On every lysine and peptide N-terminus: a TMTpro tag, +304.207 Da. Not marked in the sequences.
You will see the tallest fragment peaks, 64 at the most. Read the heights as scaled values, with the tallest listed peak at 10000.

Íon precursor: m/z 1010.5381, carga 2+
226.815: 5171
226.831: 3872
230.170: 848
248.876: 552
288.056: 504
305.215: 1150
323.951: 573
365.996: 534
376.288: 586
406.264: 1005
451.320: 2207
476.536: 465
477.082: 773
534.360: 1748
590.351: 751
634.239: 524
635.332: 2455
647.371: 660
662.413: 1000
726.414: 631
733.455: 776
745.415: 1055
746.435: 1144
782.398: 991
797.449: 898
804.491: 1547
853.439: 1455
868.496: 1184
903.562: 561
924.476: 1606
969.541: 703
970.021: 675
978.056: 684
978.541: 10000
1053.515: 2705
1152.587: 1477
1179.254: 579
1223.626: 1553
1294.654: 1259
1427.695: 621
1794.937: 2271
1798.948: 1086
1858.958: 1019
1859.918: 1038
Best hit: TNDFAAEVAAQM[+15.9949]K
Certainty: high
Modified residues: oxidation on M12; Formula: C75[13C]14H144N18[15N]4O28S; Calculated mass: 2019.0592 Da; Cleavages seen: 10 of 12; Protein match: Elongation factor Ts (tsf, P61331); Taxon: Bdellovibrio bacteriovorus; Observed mass: 2019.062 Da; Order not fixed by the main ion series: N2-D3, Q11-M12
Identified fragments: 978.541 [p-CH4SO++], 1053.515 [b7], 635.332 [b3], 451.320 [y1], 534.360 [y2-CH4SO], 924.476 [b6], 1223.626 [b9], 804.491 [y5-CH4SO], 1152.587 [b8], 853.439 [b5], 1294.654 [b10], 868.496 [y5], 305.215 [cleaved tag], 406.264 [b1], 662.413 [y3-CH4SO], 782.398 [b4], 797.449 [y4], 733.455 [y4-CH4SO], 726.414 [y3], 903.562 [y6-CH4SO]

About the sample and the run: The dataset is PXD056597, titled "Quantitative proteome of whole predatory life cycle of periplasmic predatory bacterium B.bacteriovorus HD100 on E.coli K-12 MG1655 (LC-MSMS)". Organism of origin: Bdellovibrio bacteriovorus HD100. Sample details: strain: HD100 and K-12 MG1655; material: cell pellet; genotype: wild type; medium: Ca/HEPES buffer. The enzyme used for digestion was trypsin. These spectra were measured on Orbitrap Fusion Lumos.